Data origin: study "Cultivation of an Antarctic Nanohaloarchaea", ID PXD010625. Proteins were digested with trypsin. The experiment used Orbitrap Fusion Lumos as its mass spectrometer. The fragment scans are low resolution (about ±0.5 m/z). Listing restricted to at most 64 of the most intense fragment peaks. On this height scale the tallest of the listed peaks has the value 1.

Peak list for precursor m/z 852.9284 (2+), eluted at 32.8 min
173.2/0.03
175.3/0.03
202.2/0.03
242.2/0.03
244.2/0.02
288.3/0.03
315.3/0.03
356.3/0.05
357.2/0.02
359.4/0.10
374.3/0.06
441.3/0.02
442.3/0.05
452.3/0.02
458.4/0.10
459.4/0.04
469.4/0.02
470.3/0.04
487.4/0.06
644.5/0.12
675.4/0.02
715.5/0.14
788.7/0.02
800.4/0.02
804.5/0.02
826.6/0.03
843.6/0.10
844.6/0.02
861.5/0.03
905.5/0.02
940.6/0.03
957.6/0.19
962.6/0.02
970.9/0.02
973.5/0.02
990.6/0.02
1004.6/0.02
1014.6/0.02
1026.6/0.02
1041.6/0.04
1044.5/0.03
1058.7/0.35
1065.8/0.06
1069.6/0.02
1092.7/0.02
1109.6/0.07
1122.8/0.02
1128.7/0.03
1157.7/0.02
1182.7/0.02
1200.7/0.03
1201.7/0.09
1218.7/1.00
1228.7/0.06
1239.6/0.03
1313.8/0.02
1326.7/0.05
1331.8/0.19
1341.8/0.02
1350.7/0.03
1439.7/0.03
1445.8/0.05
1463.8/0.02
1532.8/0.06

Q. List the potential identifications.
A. ATSNIC(+57.02)TNQAWVALR
How sure: high, 99%

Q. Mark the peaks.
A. [(173.2, "b2+"), (175.3, "y1+"), (242.2, "b3-H2O+"), (288.3, "y2+"), (356.3, "b4-H2O+"), (359.4, "y3+"), (374.3, "b4+"), (441.3, "y4-NH3+"), (458.4, "y4+"), (469.4, "b5-H2O+"), (470.3, "b5-NH3+"), (487.4, "b5+"), (644.5, "y5+"), (715.5, "y6+"), (826.6, "y7-NH3+"), (843.6, "y7+"), (844.6, "y7+ isotope"), (940.6, "y8-NH3+"), (957.6, "y8+"), (962.6, "a9+"), (973.5, "b9-NH3+"), (990.6, "b9+"), (1041.6, "y9-NH3+"), (1044.5, "b10-NH3+"), (1058.7, "y9+"), (1200.7, "y10-H2O+"), (1201.7, "y10-NH3+"), (1218.7, "y10+"), (1313.8, "y11-H2O+"), (1331.8, "y11+"), (1445.8, "y12+"), (1532.8, "y13+")]

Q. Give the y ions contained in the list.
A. y1, y2, y3, y4, y5, y6, y7, y8, y9, y10, y11, y12 and y13.

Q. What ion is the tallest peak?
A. The identity of the m/z 1218.7 peak is y10+: the last 10 residues (CTNQAWVALR), charge 1+.

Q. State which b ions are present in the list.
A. b2, b4, b5 and b9.

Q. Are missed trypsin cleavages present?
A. Zero missed sites.